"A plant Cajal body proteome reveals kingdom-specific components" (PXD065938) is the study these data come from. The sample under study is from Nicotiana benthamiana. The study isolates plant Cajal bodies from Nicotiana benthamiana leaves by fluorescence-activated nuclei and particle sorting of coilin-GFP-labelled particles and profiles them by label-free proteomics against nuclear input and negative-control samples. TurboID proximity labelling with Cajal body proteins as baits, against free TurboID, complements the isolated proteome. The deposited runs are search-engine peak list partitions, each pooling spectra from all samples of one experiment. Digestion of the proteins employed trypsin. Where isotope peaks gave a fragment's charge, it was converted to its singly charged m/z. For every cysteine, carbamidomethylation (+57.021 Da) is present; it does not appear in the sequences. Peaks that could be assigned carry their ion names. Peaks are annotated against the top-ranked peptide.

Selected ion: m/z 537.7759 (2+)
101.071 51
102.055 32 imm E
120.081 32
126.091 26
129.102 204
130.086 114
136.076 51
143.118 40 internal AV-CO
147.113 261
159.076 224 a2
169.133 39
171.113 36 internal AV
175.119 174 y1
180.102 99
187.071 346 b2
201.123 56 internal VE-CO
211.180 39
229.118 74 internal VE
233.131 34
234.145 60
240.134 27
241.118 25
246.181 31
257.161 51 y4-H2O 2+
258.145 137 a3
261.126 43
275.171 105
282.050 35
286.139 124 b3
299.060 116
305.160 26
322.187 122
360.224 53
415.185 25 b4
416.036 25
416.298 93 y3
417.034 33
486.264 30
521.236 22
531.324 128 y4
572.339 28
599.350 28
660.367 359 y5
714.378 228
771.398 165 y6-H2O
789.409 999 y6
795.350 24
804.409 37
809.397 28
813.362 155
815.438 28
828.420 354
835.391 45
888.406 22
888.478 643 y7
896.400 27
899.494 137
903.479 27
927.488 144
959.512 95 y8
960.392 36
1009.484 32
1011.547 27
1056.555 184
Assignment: DAVEEDLKR (very high, 99%)
PTMs: none; Calculated monoisotopic mass: 1073.5353 Da; Backbone bonds with an ion: 7 of 8; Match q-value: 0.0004; Precursor neutral mass: 1073.537 Da; Order not shown by the fragments: L7-K8